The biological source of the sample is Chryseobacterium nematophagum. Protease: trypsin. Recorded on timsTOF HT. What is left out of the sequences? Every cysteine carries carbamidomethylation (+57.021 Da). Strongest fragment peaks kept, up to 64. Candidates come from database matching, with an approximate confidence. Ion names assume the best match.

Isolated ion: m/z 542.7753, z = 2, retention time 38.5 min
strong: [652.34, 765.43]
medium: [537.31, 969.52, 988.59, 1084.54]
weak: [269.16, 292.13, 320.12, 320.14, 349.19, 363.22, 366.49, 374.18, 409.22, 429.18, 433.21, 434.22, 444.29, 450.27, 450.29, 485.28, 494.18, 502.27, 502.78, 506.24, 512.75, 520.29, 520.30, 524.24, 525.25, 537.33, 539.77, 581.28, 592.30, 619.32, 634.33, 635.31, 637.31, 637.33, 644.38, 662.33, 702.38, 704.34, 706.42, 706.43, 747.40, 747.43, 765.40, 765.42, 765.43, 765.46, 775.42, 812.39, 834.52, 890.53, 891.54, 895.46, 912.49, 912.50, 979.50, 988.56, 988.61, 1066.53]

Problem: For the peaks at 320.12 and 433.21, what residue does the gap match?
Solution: The gap amounts to 113.09; the matching residue is leucine or isoleucine (L/I) at residue mass 113.08.

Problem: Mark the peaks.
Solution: 269.16 is y4++, 292.13 is a3, 320.12 is b3, 433.21 is b4, 450.29 is y3, 506.24 is DSFR internal, 520.29 is y4-NH3, 537.31 is y4, 634.33 is y5-H2O, 635.31 is y5-NH3, 652.34 is y5, 765.43 is y6, 895.46 is y7-NH3, 912.49 is y7, 969.52 is y8, 1084.54 is p

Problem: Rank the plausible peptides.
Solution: DGFLDSFRK
Confidence in the match: confident, 99%

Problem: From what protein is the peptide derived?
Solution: Aconitate hydratase A (D1632_00970, A0A3M7LEP3), residues 404 to 412; the same sequence is also encoded elsewhere (other genes: 1).

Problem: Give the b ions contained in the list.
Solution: b3 and b4.

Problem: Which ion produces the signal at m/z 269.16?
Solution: You are looking at y4++ at m/z 269.16, which corresponds to the last 4 residues (SFRK), charge 2+.